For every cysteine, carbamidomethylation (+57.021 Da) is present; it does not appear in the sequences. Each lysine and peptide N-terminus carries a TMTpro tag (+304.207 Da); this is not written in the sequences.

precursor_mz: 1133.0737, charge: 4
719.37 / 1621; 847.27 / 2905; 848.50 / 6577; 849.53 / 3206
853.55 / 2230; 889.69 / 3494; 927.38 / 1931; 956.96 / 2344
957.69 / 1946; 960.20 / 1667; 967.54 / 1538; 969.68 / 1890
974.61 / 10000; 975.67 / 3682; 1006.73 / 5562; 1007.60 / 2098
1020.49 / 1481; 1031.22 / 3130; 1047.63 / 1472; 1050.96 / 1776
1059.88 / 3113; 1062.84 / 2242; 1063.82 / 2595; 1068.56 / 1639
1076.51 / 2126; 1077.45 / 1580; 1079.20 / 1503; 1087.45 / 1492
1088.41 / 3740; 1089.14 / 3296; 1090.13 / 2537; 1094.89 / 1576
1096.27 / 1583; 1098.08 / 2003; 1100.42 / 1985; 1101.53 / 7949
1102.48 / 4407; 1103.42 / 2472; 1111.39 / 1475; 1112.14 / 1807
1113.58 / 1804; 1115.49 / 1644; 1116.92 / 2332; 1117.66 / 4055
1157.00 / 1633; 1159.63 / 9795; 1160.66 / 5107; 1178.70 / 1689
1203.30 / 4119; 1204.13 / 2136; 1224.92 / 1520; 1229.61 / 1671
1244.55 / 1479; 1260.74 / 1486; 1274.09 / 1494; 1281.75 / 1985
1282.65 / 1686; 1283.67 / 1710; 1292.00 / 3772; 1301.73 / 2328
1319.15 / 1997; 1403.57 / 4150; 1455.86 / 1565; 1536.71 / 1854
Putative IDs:
1. VSDIEPTIPVTELDVVLTAGDIPVQYCAQPTN(deam)GM(ox)VYFR, 90%
PTMs: deamidation on N32 and oxidation on M34
Formula: C196[13C]7H319N45[15N]2O65S2
Calculated monoisotopic mass: 4528.2718 Da
Bonds covered: 9 of 37
Assignments:
b_4 719.37
b_5 848.50
b_5 iso1 849.53
y_16^2 974.61
y_17^2 1031.22
y_9 1101.53
y_9 iso1 1102.48
y_19^2 1116.92
b_8 1159.63
b_8 iso1 1160.66
y_21^2 1203.30
y_10 1229.61
b_22^2 1292.00

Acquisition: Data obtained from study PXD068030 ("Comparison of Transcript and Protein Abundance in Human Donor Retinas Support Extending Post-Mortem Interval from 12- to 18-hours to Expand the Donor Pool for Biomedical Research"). The sample was taken from Homo sapiens. Sample conditions: material: retina (macular punch inferior to fovea); mixed in multiplex: post-mortem interval 12 h and 18 h, 7 donors; fraction: high pH fraction 25% acetonitrile. Proteins were subjected to digestion with trypsin. How were the spectra acquired? On Orbitrap Eclipse, using CID. Fragments were measured at unit resolution, so match them within 0.5 m/z.